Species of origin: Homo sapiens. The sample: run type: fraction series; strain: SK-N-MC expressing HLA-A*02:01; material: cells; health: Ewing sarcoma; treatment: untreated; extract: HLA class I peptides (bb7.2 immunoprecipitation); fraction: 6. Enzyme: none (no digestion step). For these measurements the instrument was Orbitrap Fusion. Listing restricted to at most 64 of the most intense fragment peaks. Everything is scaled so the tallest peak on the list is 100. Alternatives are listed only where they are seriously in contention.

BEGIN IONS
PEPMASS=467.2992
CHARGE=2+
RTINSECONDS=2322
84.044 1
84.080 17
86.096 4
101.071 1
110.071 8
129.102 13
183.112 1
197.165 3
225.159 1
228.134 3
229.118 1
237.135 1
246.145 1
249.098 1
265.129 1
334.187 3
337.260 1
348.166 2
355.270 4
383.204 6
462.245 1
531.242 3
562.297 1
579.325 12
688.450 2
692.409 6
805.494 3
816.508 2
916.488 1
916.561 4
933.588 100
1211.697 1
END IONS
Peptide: KLIPVHQV
Confidence: 0.99
Molecular formula: C44H76N12O10 | Monoisotopic mass: 932.5807 Da | Precursor mass error: +3.3 ppm | Intensity explained: 85% | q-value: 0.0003 | Stretches of unproven order: P4-V5
Assigned peaks: {"parent": 933.588, "imm(K-NH3)": 84.080, "y5": 579.325, "imm(H)": 110.071, "y6": 692.409, "y3": 383.204, "imm(L/I)": 86.096, "b3": 355.270, "y2-H2O": 228.134, "y7": 805.494, "int. PVH": 334.187, "b7": 816.508, "b6": 688.450, "b3-H2O": 337.260, "y2-NH3": 229.118, "int. PVHQ": 462.245, "b2-NH3": 225.159, "imm(Q)": 101.071, "y2": 246.145, "y5-NH3": 562.297, "imm(Q-NH3)": 84.044}